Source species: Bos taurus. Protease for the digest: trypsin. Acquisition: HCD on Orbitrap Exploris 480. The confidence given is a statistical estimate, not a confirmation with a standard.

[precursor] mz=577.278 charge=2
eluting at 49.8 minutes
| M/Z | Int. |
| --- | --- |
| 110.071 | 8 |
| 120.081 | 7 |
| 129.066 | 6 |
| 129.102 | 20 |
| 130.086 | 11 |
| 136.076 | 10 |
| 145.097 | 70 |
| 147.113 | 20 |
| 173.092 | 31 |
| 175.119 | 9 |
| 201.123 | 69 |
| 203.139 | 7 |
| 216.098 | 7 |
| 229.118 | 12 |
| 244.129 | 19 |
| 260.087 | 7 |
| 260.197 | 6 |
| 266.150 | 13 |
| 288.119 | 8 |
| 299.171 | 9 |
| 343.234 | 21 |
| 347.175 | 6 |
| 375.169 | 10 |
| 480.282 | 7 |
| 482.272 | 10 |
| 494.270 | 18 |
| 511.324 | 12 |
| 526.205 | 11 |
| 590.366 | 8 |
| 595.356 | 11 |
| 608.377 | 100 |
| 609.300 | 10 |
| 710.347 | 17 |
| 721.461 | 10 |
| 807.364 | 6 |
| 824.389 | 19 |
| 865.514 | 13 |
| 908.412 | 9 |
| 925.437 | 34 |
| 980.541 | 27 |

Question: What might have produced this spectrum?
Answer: DITNTDTFAR [0.99]

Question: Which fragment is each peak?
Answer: Imm-F 120.081, y1 175.119, a2 201.123, b2 229.118, y4 494.270, y5 609.300, y6 710.347, y7-NH3 807.364, y7 824.389, y8 925.437

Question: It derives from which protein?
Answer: Ras-related protein Rab-5C (RAB5C, Q58DS9), residues 102 to 111.

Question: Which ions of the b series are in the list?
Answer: b2.